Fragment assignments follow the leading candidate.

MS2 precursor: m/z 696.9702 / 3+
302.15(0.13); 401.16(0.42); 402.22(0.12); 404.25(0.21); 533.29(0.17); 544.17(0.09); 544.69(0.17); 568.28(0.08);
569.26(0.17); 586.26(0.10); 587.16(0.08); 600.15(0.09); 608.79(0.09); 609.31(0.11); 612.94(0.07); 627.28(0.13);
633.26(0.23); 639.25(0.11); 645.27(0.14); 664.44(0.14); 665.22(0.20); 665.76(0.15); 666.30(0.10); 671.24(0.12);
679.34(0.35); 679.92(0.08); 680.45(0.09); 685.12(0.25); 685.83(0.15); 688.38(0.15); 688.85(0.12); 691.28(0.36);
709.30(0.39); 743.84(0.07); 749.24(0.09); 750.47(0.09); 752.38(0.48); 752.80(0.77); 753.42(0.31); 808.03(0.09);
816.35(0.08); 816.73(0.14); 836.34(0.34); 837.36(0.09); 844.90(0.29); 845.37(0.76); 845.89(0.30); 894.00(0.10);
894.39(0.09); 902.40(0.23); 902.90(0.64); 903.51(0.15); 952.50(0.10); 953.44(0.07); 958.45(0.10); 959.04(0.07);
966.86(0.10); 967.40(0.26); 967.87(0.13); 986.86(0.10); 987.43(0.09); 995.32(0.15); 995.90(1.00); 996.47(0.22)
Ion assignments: 404.25 = y4 | 533.29 = y5 +E | 749.24 = y7 +SE | 836.34 = y8 +S | 544.17 = y10 2+ +NH | 608.79 = y11 2+ +E | 665.22 = y12 2+ +L | 709.30 = y13 2+ +S | 752.80 = y14 2+ +S | 816.73 = y15 2+ +Q | 845.37 = y16 2+ +G | 902.40 = y17 2+ +D | 966.86 = y18 2+ +E | 995.90 = y19 2+ +G | 401.16 = b4 | 586.26 = b6 +GQ | 627.28 = b12 2+ | 568.28 = b6-H2O | 569.26 = b6-NH3 | 691.28 = precursor-H2O 3+ | 402.22 = b4 M+1 | 837.36 = y8 M+1
Hits:
  VGEDGQSSLENHSSEEGATR (confident)
Formula: C81H129N27O38
Monoisotopic mass: 2087.8992 Da
Share of listed intensity explained: 47%
Protein match: NAD(P)(+)--arginine ADP-ribosyltransferase (AB1Y20_013272, A0AB34IL50)
Protein positions: 244-263
Protein's organism: Prymnesium parvum
Stretches of unproven order: N11-H12, S14-E15, G17-R20

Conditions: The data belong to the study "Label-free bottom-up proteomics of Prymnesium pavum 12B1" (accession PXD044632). Organism: Prymnesium parvum. Sample conditions: strain: 12B1; material: lyophilized cell pellet; extract: tryptic peptides (urea/SDS lysate). Digestion of the proteins employed trypsin. The measurements used Orbitrap Fusion as the mass spectrometer and CID for fragmentation. Fragment m/z values are accurate only to about 0.5.